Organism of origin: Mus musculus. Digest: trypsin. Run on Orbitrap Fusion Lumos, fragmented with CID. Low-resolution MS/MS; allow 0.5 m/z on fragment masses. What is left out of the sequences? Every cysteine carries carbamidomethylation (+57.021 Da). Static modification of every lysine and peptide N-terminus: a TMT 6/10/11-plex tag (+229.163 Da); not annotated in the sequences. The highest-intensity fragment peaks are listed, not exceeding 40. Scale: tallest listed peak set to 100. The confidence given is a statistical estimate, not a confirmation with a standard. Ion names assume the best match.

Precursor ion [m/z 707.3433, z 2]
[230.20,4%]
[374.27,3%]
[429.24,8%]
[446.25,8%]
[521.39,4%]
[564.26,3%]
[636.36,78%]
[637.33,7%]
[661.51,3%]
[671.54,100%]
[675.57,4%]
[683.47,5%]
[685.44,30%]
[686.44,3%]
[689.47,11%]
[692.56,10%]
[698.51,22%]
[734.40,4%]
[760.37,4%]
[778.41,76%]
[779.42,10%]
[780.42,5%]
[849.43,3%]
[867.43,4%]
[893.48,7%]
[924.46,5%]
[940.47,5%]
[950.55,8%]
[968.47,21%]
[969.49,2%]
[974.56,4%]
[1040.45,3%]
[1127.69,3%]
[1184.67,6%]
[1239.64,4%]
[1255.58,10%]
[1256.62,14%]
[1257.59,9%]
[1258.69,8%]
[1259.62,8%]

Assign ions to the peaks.
636.36,b4
778.41,y8
698.51,precursor-H2O^2
968.47,b8
779.42,y8 M+1
950.55,b8-H2O
446.25,y4
429.24,y4-NH3
637.33,b4 M+1
893.48,y9
780.42,b6
940.47,a8
867.43,b7
521.39,b3
760.37,y8-H2O
1239.64,b11
849.43,b7-H2O
374.27,b2
564.26,y11^2
1040.45,y10
969.49,b8 M+1

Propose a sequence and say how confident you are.
GSFDGSSTPSSR (prob. 0.99)

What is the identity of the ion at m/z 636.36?
For m/z 636.36, the assignment is b4: the first 4 residues (GSFD), charge 1+.

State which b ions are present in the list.
b2, b3, b4, b6, b7, b8 and b11.

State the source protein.
Rhodopsin kinase GRK1 (Grk1, Q9WVL4), residues 20 to 31.

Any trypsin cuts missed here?
No missed cleavages.